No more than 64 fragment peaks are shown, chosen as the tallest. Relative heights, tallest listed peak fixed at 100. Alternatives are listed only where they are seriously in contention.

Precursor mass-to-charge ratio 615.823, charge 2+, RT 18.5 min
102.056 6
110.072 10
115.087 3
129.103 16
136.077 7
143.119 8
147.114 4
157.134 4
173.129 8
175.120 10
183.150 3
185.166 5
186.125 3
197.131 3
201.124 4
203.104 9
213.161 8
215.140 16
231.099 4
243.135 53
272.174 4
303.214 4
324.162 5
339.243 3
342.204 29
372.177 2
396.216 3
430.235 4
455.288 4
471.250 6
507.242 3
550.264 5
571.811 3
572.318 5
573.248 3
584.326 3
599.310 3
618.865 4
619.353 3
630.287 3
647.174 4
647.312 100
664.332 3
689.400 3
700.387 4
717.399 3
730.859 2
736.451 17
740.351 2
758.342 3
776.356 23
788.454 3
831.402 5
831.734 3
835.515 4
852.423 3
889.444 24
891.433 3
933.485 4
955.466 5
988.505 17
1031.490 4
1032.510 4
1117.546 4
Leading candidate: IEVLEPGSSSGR
ID confidence: high
Molecular formula: C51H87N15O20
Protein match: MOSC domain-containing protein (SAMN02745219_00097, A0A1M6ACL8)
Fragment annotation: 102.056 = imm(E), 175.120 = y1, 185.166 = int. VL-CO, 213.161 = int. VL, 215.140 = a2, 243.135 = b2, 324.162 = y7^2, 342.204 = b3, 455.288 = b4, 471.250 = int. EVLE, 550.264 = y6, 584.326 = b5, 630.287 = y7-NH3, 647.312 = y7, 758.342 = y8-H2O, 776.356 = y8, 889.444 = y9, 988.505 = y10, 1117.546 = y11

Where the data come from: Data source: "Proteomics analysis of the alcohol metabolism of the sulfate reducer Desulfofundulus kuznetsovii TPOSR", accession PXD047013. Sampled organism(s): Desulfofundulus sp. TPOSR. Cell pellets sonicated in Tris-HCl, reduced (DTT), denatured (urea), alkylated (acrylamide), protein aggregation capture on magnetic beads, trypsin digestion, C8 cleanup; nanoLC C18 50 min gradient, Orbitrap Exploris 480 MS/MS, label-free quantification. Sample conditions: strain: TPOSR (DSM 110707); genome: GCF_011393055.1; material: cells; treatment: lactate (20 mM) as electron donor; time: mid-exponential phase. Proteolytic enzyme: trypsin. For these measurements the instrument was Orbitrap Exploris 480 and fragmentation was done by HCD.